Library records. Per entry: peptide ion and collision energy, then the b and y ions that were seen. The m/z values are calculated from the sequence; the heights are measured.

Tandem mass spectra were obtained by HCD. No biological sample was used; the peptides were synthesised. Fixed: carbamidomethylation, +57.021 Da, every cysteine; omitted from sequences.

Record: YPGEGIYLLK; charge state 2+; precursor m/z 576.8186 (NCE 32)
mz:147.113 height:22 annotation:y1 | mz:260.197 height:10 annotation:y2 | mz:261.123 height:8 annotation:b2 | mz:373.281 height:6 annotation:y3 | mz:447.187 height:3 annotation:b4 | mz:495.287 height:100 annotation:y9^2 | mz:536.344 height:8 annotation:y4 | mz:617.293 height:9 annotation:b6 | mz:706.450 height:12 annotation:y6 | mz:780.356 height:4 annotation:b7 |
mz:835.492 height:9 annotation:y7 | mz:892.514 height:46 annotation:y8 | mz:989.567 height:20 annotation:y9

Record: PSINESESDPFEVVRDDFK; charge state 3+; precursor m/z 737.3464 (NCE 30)
mz:147.113 height:25 annotation:y1 | mz:185.092 height:57 annotation:b2 | mz:294.181 height:100 annotation:y2 | mz:298.176 height:16 annotation:b3 | mz:409.208 height:9 annotation:y3 | mz:412.219 height:19 annotation:b4 | mz:504.261 height:3 annotation:y8^2 | mz:524.235 height:6 annotation:y4 | mz:541.262 height:19 annotation:b5 | mz:626.322 height:91 annotation:y10^2 |
mz:628.294 height:4 annotation:b6 | mz:680.336 height:10 annotation:y5 | mz:683.836 height:6 annotation:y11^2 | mz:727.352 height:16 annotation:y12^2 | mz:757.336 height:6 annotation:b7 | mz:779.405 height:13 annotation:y6 | mz:791.873 height:10 annotation:y13^2 | mz:835.389 height:44 annotation:y14^2 | mz:844.368 height:2 annotation:b8 | mz:878.473 height:16 annotation:y7 |
mz:899.910 height:20 annotation:y15^2 | mz:901.416 height:4 annotation:b16^2 | mz:956.932 height:49 annotation:y16^2 | mz:958.929 height:32 annotation:b17^2 | mz:959.395 height:63 annotation:b9 | mz:1007.516 height:17 annotation:y8 | mz:1013.474 height:24 annotation:y17^2 | mz:1032.463 height:2 annotation:b18^2 | mz:1056.990 height:26 annotation:y18^2 | mz:1154.584 height:5 annotation:y9 |
mz:1251.637 height:29 annotation:y10 | mz:1332.559 height:2 annotation:b12 | mz:1366.664 height:3 annotation:y11 | mz:1453.696 height:4 annotation:y12

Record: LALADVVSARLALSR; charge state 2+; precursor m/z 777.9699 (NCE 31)
mz:175.119 height:37 annotation:y1 | mz:185.128 height:12 annotation:b2 | mz:298.213 height:12 annotation:b3 | mz:446.272 height:6 annotation:y4 | mz:484.277 height:12 annotation:b5 | mz:536.335 height:100 annotation:y10^2 | mz:559.356 height:8 annotation:y5 | mz:583.345 height:6 annotation:b6 | mz:593.849 height:5 annotation:y11^2 | mz:685.909 height:5 annotation:y13^2 |
mz:769.445 height:37 annotation:b8 | mz:873.526 height:5 annotation:y8 | mz:1380.821 height:13 annotation:b14

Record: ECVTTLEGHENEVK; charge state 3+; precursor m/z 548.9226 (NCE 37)
mz:147.113 height:80 annotation:y1 | mz:246.181 height:64 annotation:y2 | mz:290.081 height:44 annotation:b2 | mz:378.188 height:21 annotation:y6^2 | mz:406.698 height:24 annotation:y7^2 | mz:471.220 height:23 annotation:y8^2 | mz:489.267 height:31 annotation:y4 | mz:527.762 height:47 annotation:y9^2 | mz:578.286 height:44 annotation:y10^2 | mz:618.309 height:35 annotation:y5 |
mz:628.810 height:43 annotation:y11^2 | mz:678.344 height:9 annotation:y12^2 | mz:755.368 height:24 annotation:y6 | mz:812.390 height:100 annotation:y7 | mz:941.432 height:81 annotation:y8 | mz:1054.516 height:34 annotation:y9 | mz:1155.564 height:15 annotation:y10 | mz:1256.612 height:7 annotation:y11

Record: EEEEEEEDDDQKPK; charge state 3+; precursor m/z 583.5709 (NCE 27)
mz:147.113 height:35 annotation:y1 | mz:244.166 height:22 annotation:y2 | mz:259.092 height:36 annotation:b2 | mz:423.204 height:12 annotation:y7^2 | mz:487.725 height:32 annotation:y8^2 | mz:552.246 height:69 annotation:y9^2 | mz:616.768 height:77 annotation:y10^2 | mz:681.289 height:100 annotation:y11^2 | mz:730.373 height:19 annotation:y6 | mz:745.810 height:80 annotation:y12^2

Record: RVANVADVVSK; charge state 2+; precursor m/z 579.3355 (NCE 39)
mz:147.113 height:10 annotation:y1 | mz:234.145 height:24 annotation:y2 | mz:256.177 height:1 annotation:b2 | mz:270.666 height:1 annotation:b5^2 | mz:306.185 height:3 annotation:b6^2 | mz:327.214 height:1 annotation:b3 | mz:333.213 height:4 annotation:y3 | mz:363.698 height:2 annotation:b7^2 | mz:432.282 height:2 annotation:y4 | mz:441.257 height:8 annotation:b4 |
mz:506.283 height:1 annotation:b10^2 | mz:540.325 height:11 annotation:b5 | mz:547.309 height:1 annotation:y5 | mz:611.362 height:4 annotation:b6 | mz:618.346 height:1 annotation:y6 | mz:726.389 height:100 annotation:b7 | mz:825.458 height:24 annotation:b8 | mz:902.494 height:1 annotation:y9 | mz:924.526 height:6 annotation:b9 | mz:1011.558 height:2 annotation:b10

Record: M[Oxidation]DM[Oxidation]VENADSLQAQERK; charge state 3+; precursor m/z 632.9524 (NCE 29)
mz:147.113 height:6 annotation:y1 | mz:263.070 height:35 annotation:b2 | mz:280.661 height:1 annotation:y4^2 | mz:303.214 height:17 annotation:y2 | mz:316.180 height:9 annotation:y5^2 | mz:380.209 height:11 annotation:y6^2 | mz:410.105 height:26 annotation:b3 | mz:432.257 height:9 annotation:y3 | mz:436.751 height:8 annotation:y7^2 | mz:480.267 height:29 annotation:y8^2 |
mz:509.173 height:13 annotation:b4 | mz:537.781 height:14 annotation:y9^2 | mz:560.315 height:21 annotation:y4 | mz:573.299 height:20 annotation:y10^2 | mz:630.321 height:58 annotation:y11^2 | mz:631.352 height:64 annotation:y5 | mz:638.216 height:11 annotation:b5 | mz:694.842 height:100 annotation:y12^2 | mz:744.376 height:79 annotation:y13^2 | mz:752.259 height:8 annotation:b6 |
mz:759.411 height:51 annotation:y6 | mz:817.894 height:33 annotation:y14^2 | mz:823.296 height:4 annotation:b7 | mz:872.495 height:9 annotation:y7 | mz:875.407 height:21 annotation:y15^2 | mz:938.323 height:4 annotation:b8 | mz:959.527 height:14 annotation:y8 | mz:1025.355 height:5 annotation:b9 | mz:1074.554 height:9 annotation:y9 | mz:1138.439 height:1 annotation:b10 |
mz:1145.591 height:3 annotation:y10 | mz:1259.634 height:4 annotation:y11 | mz:1388.676 height:3 annotation:y12

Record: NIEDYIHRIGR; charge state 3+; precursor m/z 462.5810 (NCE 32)
mz:175.119 height:4 annotation:y1 | mz:228.134 height:5 annotation:b2 | mz:232.140 height:2 annotation:y2 | mz:251.166 height:2 annotation:y4^2 | mz:319.696 height:8 annotation:y5^2 | mz:345.224 height:4 annotation:y3 | mz:376.238 height:8 annotation:y6^2 | mz:457.770 height:47 annotation:y7^2 | mz:501.326 height:1 annotation:y4 | mz:515.283 height:39 annotation:y8^2 |
mz:579.804 height:100 annotation:y9^2 | mz:636.346 height:9 annotation:y10^2 | mz:638.385 height:2 annotation:y5